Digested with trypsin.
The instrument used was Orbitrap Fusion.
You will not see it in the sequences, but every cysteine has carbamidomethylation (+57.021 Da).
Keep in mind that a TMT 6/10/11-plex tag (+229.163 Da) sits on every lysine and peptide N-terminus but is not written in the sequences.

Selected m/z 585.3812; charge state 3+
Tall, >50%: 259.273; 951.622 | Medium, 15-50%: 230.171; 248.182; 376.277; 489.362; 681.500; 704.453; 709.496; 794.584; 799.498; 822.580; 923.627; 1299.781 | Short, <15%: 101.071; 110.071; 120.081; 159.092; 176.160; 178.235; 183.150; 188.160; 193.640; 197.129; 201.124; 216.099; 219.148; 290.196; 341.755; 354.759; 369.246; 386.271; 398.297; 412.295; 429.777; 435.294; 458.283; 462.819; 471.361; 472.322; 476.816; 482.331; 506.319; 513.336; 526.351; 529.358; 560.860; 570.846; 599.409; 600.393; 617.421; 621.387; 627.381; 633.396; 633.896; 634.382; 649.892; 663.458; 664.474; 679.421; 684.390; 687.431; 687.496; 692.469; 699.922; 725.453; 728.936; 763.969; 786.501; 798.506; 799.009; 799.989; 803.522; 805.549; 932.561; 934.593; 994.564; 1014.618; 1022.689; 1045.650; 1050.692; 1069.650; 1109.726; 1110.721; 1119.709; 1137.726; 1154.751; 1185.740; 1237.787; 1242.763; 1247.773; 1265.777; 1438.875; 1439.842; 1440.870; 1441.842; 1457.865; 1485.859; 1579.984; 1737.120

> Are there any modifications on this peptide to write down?
Negative.

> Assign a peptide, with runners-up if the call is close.
RLPLLEVSQLK 0.99

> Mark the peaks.
101.071 -> immonium Q, 193.640 -> b1^2, 216.099 -> int SQ, 230.171 -> tag ion, 290.196 -> b3-NH3^2, 376.277 -> y1, 386.271 -> b1, 471.361 -> a2, 482.331 -> b2-NH3, 489.362 -> y2, 599.409 -> y3-H2O, 600.393 -> y3-NH3, 617.421 -> y3, 633.396 -> b9^2, 681.500 -> a4, 687.431 -> y4-NH3, 692.469 -> b4-NH3, 704.453 -> y4, 709.496 -> b4, 786.501 -> y5-NH3, 794.584 -> a5, 803.522 -> y5, 805.549 -> b5-NH3, 822.580 -> b5, 923.627 -> a6, 932.561 -> y6, 934.593 -> b6-NH3, 951.622 -> b6, 1045.650 -> y7, 1050.692 -> b7, 1109.726 -> a8, 1110.721 -> a8+i, 1119.709 -> b8-H2O, 1137.726 -> b8, 1237.787 -> y9-H2O, 1247.773 -> b9-H2O, 1265.777 -> b9